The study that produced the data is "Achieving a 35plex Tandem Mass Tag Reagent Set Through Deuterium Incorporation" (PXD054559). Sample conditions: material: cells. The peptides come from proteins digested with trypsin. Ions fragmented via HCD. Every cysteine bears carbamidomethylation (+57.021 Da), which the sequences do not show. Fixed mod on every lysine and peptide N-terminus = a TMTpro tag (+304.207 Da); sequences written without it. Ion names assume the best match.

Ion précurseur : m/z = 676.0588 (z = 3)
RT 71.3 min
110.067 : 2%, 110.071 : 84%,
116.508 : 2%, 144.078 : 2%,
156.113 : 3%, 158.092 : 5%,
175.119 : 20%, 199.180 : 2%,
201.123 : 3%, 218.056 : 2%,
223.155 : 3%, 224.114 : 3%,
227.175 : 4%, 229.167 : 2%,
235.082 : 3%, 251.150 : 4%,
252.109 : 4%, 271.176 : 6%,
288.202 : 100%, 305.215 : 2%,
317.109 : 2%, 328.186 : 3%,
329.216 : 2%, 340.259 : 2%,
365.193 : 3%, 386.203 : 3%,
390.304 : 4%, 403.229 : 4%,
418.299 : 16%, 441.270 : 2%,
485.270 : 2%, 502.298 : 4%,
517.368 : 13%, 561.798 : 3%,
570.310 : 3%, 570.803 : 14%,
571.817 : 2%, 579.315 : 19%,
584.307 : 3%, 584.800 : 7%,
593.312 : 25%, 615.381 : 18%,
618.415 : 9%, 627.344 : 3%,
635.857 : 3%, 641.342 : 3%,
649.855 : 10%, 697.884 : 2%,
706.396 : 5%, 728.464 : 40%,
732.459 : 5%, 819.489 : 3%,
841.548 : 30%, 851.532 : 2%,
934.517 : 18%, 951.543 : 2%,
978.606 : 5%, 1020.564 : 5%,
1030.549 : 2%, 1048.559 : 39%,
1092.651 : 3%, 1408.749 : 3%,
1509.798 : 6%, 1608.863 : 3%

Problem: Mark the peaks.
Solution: 175.119 y1 +R, 288.202 y2 +L, 403.229 y3 +D, 502.298 y4 +V, 615.381 y5 +L, 728.464 y6 +I, 841.548 y7 +L, 978.606 y8 +H, 1092.651 y9 +N, 1408.749 y13, 1509.798 y14 +T, 1608.863 y15 +V, 418.299 b1 +I, 517.368 b2 +V, 618.415 b3 +T, 732.459 b5 +GG, 819.489 b6 +S, 934.517 b7 +D, 1048.559 b8 +N, 593.312 b9++ +H, 649.855 b10++ +L, 706.396 b11++ +I, 158.092 y1-NH3, 271.176 y2-NH3, 386.203 y3-NH3, 485.270 y4-NH3, 1030.549 b8-H2O, 584.307 b9-H2O++, 584.800 b9-NH3++, 641.342 b10-NH3++, 697.884 b11-NH3++, 390.304 a1, 1020.564 a8, 199.180 int(LI-CO), 201.123 int(VT), 223.155 int(HL-CO), 224.114 int(NH-CO), 227.175 int(LI), 251.150 int(HL), 252.109 int(NH), 317.109 int(SDN), 328.186 int(LVD), 340.259 int(LIL), 365.193 int(NHL), 441.270 int(ILVD), 110.071 Imm-H, 305.215 cleaved tag

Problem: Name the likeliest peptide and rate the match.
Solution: IVTGGSDNHLILVDLR
Confidence: 99%
Other possibilities: -

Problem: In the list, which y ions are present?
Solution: y1, y2, y3, y4, y5, y6, y7, y8, y9, y13, y14 and y15.

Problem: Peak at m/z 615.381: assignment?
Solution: The peak at m/z 615.381 belongs to y5, i.e. the last 5 residues (LVDLR), charge 1+.

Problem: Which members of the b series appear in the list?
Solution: b1, b2, b3, b5, b6, b7, b8, b9, b10 and b11.